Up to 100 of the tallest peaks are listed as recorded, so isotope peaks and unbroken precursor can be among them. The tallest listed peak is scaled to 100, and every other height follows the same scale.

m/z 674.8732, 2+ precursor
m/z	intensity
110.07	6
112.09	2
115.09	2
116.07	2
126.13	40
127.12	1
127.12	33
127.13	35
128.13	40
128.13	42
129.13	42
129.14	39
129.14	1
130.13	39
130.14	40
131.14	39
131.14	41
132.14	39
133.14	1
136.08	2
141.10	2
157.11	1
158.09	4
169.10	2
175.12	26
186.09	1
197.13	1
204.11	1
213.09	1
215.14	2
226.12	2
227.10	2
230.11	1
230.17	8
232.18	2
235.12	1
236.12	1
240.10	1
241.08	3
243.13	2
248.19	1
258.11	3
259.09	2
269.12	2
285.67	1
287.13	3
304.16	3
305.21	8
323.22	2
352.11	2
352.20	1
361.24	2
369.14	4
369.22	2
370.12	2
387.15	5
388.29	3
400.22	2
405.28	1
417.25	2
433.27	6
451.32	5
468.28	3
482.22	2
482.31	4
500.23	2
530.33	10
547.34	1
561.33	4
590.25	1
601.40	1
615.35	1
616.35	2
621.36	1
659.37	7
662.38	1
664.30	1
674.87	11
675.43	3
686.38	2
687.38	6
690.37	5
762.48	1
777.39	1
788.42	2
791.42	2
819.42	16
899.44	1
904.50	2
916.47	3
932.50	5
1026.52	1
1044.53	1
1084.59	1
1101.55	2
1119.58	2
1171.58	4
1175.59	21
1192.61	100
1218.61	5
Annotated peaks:
- 175.12: y1
- 304.16: y2
- 417.25: y3
- 530.33: y4
- 659.37: y5
- 788.42: y6
- 916.47: y7
- 433.27: b1
- 561.33: b2
- 690.37: b3
- 819.42: b4
- 932.50: b5
- 157.11: y1-H2O
- 158.09: y1-NH3
- 287.13: y2-NH3
- 400.22: y3-NH3
- 899.44: y7-NH3
- 405.28: a1
- 662.38: a3
- 791.42: a4
- 904.50: a5
- 674.87: parent++
- 369.14: QEE-H2O internal
- 387.15: QEE internal
- 500.23: QEEL internal
- 112.09: imm(R-NH3)
- 305.21: cleaved tag
- 126.13: reporter ion
- 127.12: reporter ion
- 127.12: reporter ion
- 127.13: reporter ion
- 128.13: reporter ion
- 128.13: reporter ion
- 129.13: reporter ion
- 129.14: reporter ion
- 129.14: reporter ion
- 130.13: reporter ion
- 130.14: reporter ion
- 131.14: reporter ion
- 131.14: reporter ion
- 132.14: reporter ion
- 133.14: reporter ion
Interpretation: (+304.21)-QQEELIER (tentative) or (+304.21)-QQEELLER (tentative)
Neutral mass: 1347.732 Da

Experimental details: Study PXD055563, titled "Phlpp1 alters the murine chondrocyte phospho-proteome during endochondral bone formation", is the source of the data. The sample under study is from Mus musculus. Sample details: material: chondrocytes; extract: total protein (unenriched); fraction: 07. Proteolysis: trypsin. The instrument in this experiment was Orbitrap Fusion Lumos.